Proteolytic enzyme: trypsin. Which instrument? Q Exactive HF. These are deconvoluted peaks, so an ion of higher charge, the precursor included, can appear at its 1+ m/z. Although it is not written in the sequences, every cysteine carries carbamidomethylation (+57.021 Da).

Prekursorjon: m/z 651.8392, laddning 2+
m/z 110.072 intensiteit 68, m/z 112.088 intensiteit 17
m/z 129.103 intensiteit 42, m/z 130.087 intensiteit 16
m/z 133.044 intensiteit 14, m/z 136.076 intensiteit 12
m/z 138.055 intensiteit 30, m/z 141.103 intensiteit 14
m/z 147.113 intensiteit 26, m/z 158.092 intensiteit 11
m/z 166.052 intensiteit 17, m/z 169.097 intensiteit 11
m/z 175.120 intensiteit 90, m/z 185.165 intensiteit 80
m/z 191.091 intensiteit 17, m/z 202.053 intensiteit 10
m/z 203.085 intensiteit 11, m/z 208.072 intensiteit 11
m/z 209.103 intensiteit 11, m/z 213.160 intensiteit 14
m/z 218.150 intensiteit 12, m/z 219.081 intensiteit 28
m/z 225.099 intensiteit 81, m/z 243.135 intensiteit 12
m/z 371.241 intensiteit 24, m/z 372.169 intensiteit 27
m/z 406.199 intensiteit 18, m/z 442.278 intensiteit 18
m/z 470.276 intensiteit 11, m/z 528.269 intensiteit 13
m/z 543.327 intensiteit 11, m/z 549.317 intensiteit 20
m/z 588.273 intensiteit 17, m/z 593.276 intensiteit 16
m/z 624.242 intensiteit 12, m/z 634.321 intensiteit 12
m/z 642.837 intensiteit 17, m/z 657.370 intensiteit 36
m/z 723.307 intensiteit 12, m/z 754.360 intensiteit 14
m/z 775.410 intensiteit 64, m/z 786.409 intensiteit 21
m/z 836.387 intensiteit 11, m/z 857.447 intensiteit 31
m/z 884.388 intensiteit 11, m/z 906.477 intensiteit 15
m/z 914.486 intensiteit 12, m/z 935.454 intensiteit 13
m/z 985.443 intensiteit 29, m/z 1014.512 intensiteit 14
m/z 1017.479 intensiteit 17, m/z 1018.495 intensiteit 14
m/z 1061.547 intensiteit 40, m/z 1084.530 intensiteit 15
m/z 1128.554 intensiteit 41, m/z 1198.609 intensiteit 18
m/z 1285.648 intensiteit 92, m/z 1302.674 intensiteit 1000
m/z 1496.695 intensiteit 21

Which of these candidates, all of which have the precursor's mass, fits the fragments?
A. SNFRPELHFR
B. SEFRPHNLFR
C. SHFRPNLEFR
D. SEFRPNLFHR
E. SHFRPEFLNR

Option E.

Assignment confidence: 99%
Labelled peaks:
175.120: y1
549.317: y4
775.410: y6
225.099: b2
372.169: b3
528.269: b4
754.360: b6
1014.512: b8
1128.554: b9
158.092: y1-NH3
914.486: y7-NH3
1061.547: y8-NH3
1198.609: y9-NH3
642.837: parent-H2O++
1302.674: parent
110.072: imm(H)
112.088: imm(R-NH3)